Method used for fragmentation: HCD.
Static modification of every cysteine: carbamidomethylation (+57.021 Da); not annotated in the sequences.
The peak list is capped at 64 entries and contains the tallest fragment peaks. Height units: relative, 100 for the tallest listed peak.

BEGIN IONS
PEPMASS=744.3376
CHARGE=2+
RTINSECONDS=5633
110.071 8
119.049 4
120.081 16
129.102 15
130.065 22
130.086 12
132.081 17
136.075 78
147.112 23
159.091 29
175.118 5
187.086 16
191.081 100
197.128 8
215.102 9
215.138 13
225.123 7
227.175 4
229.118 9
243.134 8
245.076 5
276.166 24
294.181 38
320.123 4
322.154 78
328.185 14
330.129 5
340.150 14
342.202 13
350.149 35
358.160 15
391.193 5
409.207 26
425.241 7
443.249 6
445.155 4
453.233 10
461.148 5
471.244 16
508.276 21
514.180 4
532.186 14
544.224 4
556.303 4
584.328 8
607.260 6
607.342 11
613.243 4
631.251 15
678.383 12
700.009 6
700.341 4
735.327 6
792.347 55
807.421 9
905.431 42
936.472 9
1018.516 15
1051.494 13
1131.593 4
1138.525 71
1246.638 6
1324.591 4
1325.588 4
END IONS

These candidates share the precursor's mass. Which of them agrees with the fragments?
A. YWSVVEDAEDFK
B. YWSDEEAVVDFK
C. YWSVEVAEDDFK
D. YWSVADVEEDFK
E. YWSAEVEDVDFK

The peptide is YWSDEEAVVDFK (B).

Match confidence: high
Identified fragments:
- y(1), 147.112
- y(2), 294.181
- y(3), 409.207
- y(4), 508.276
- y(5), 607.342
- y(6), 678.383
- y(7), 807.421
- y(8), 936.472
- y(9), 1051.494
- y(10), 1138.525
- y(11), 1324.591
- b(2), 350.149
- y(1)-18, 129.102
- y(1)-17, 130.086
- y(3)-18, 391.193
- a(2), 322.154
- precursor-18^2+, 735.327
- internal VD, 215.102
- internal DE, 245.076
- internal EEA, 330.129
- internal DEEA, 445.155
- internal SDEE, 461.148
- imm F, 120.081
- imm Y, 136.075
- imm W, 159.091
- y(11) M+1, 1325.588